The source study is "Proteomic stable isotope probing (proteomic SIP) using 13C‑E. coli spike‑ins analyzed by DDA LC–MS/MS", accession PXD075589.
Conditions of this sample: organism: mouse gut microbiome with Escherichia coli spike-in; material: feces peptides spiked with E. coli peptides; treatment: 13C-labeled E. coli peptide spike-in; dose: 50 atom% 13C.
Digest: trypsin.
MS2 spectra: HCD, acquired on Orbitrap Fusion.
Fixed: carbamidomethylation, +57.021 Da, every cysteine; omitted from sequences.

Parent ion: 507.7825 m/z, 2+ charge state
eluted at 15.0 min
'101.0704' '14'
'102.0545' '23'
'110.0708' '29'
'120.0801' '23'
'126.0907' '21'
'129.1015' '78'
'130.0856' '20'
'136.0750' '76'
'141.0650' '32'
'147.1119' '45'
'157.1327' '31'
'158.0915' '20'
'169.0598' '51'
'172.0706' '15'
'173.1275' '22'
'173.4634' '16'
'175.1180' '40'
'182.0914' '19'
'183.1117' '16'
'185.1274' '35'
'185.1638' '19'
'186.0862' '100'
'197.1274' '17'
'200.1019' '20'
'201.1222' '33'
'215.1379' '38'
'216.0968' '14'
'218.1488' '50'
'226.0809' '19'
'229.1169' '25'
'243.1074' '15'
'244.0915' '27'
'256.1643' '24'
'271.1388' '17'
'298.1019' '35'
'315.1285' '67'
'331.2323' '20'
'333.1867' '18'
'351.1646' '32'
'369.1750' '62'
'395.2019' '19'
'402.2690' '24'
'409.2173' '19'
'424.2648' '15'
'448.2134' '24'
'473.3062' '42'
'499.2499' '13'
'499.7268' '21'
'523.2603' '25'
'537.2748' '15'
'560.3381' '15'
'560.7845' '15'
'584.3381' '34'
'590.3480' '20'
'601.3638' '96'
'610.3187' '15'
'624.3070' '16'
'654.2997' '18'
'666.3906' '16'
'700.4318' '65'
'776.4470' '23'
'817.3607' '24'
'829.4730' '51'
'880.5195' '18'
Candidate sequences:
- ANEVQAAIAK, probability 99%
Mods: none
Backbone bonds with an ion: 8 of 9
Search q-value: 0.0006
Order taken from the database: A1-N2
Fragment assignments: 147.1119 is y1; 218.1488 is y2; 331.2323 is y3; 402.2690 is y4; 473.3062 is y5; 601.3638 is y6; 700.4318 is y7; 829.4730 is y8; 186.0862 is b2; 315.1285 is b3; 129.1015 is y1-H2O; 130.0856 is y1-NH3; 201.1222 is y2-NH3; 584.3381 is y6-NH3; 169.0598 is b2-NH3; 298.1019 is b3-NH3; 158.0915 is a2; 256.1643 is internal AAI; 271.1388 is internal QAA; 101.0704 is immonium Q; 102.0545 is immonium E